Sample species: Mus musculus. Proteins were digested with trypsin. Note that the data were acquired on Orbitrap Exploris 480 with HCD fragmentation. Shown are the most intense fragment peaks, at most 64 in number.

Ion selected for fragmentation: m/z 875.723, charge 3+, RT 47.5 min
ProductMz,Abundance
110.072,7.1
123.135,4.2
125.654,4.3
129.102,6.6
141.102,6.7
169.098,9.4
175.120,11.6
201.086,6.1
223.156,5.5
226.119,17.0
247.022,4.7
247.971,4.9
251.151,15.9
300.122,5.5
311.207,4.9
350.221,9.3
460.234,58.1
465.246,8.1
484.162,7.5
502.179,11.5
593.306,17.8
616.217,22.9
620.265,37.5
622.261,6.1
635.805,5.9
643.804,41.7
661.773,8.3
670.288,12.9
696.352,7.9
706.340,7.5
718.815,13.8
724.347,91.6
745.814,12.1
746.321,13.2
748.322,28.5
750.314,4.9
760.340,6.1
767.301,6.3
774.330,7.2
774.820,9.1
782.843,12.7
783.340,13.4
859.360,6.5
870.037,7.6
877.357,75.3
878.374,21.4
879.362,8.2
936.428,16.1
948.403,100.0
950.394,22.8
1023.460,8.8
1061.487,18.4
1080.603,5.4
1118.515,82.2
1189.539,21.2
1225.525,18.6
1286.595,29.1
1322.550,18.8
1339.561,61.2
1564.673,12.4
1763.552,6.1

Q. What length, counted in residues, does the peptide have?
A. Length: 24 residues.

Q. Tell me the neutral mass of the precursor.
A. In daltons, 2624.147, from (m/z − 1.00728) × 3.

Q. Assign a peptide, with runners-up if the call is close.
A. HLVDQMPDSSDNPAGLAEQC[Carbamidomethyl]PGMR - very strong

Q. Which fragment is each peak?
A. 110.072 is immonium H, 141.102 is int. PA-CO, 169.098 is int. PA, 175.120 is y1, 201.086 is int. AE, 223.156 is a2, 226.119 is int. PAG, 251.151 is b2, 300.122 is int. PDS, 350.221 is b3, 460.234 is y4, 465.246 is b4, 502.179 is int. PDSSD, 593.306 is b5, 620.265 is y5, 643.804 is y12++, 661.773 is b12-NH3++, 670.288 is b12++, 696.352 is a6, 706.340 is b6-H2O, 718.815 is b13++, 724.347 is b6, 745.814 is b14-NH3++, 746.321 is b14-NH3++ isotope, 748.322 is y6, 774.330 is b15-NH3++, 782.843 is b15++, 783.340 is b15++ isotope, 859.360 is y7-H2O, 870.037 is p-NH3+++, 936.428 is b8, 948.403 is y8, 1023.460 is b9, 1061.487 is y9, 1118.515 is y10, 1189.539 is y11, 1225.525 is b11, 1286.595 is y12, 1322.550 is b12-NH3, 1339.561 is b12, 1564.673 is b15

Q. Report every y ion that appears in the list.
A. y1, y4, y5, y6, y8, y9, y10, y11 and y12.

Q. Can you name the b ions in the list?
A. b2, b3, b4, b5, b6, b8, b9, b11, b12, b13 and b15.